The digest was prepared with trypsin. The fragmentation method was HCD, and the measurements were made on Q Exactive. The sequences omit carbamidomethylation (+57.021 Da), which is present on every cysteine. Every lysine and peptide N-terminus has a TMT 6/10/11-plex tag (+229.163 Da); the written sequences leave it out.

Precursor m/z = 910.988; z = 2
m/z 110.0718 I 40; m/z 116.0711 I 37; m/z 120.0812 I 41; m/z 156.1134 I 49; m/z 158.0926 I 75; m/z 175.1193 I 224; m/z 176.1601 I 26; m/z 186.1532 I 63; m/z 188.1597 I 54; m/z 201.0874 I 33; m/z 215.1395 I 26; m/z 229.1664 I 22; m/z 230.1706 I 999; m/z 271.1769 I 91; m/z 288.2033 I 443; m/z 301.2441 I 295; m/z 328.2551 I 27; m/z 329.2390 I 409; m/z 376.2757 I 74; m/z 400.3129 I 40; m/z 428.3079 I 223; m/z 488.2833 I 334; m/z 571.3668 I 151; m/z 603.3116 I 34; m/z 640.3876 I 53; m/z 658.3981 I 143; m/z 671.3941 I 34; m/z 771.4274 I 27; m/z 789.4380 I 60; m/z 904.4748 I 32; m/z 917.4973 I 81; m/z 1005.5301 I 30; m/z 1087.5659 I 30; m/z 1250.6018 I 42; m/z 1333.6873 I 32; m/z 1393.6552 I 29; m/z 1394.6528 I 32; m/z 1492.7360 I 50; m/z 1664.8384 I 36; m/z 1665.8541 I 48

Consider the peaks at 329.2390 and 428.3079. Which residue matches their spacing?
The distance between the peaks is 99.0689, which fits the residue mass of valine (V), 99.0684.

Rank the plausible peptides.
{"VVETMQSTLDAEIR": "firm"}

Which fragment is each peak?
175.1193 y1; 288.2033 y2; 488.2833 y4; 603.3116 y5; 904.4748 y8; 1393.6552 y12; 1492.7360 y13; 329.2390 b1; 428.3079 b2; 658.3981 b4; 789.4380 b5; 917.4973 b6; 1333.6873 b10; 158.0926 y1-NH3; 271.1769 y2-NH3; 640.3876 b4-H2O; 771.4274 b5-H2O; 1087.5659 b8-H2O; 301.2441 a1; 400.3129 a2; 201.0874 int(AE); 215.1395 int(TL); 230.1706 cleaved tag; 1394.6528 y12 isotope

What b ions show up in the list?
b1, b2, b4, b5, b6 and b10.

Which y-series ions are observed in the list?
y1, y2, y4, y5, y8, y12 and y13.